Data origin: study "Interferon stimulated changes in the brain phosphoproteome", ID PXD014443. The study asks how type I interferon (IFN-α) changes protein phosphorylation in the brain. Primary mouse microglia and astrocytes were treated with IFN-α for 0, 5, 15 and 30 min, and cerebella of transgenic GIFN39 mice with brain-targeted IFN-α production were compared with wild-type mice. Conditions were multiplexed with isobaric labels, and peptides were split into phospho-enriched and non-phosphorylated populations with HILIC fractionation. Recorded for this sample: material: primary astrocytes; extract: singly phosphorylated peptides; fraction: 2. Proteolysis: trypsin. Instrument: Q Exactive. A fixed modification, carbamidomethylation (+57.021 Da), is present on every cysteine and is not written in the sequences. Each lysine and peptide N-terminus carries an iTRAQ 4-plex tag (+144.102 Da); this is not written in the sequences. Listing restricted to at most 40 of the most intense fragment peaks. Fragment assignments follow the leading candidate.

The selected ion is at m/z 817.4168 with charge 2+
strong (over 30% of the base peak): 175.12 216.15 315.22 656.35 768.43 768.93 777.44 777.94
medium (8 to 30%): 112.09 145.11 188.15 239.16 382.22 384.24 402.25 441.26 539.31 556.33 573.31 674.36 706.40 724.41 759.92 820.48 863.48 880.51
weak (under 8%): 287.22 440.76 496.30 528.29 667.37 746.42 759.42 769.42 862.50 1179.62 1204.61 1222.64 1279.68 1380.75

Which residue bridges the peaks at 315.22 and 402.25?
The match is serine (S): gap 87.03, residue mass 87.03.

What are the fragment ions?
175.12 is y1, 556.33 is y4, 880.51 is y7, 440.76 is y7^2, 216.15 is b1, 315.22 is b2, 402.25 is b3, 573.31 is b5, 539.31 is y4-NH3, 667.37 is y5-NH3, 863.48 is y7-NH3, 384.24 is b3-H2O, 441.26 is b4-H2O, 656.35 is b6-H3PO4, 188.15 is a1, 287.22 is a2, 768.43 is p-H3PO4^2, 382.22 is int. PQR, 706.40 is int. PVQPQR, 112.09 is imm R-NH3, 145.11 is tag ion, 768.93 is p-H3PO4^2+i

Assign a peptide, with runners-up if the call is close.
AVSGNT(ph)PVQPQRR (highly likely)

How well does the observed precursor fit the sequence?
Taking 817.4182 as the calculated m/z, the error equals -1.7 ppm.

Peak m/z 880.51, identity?
m/z 880.51: y7, the last 7 residues (PVQPQRR), charge 1+.

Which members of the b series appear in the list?
b1, b2, b3 and b5.

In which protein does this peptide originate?
Targeting protein for Xklp2 (Tpx2, A2APB8), residues 108 to 120.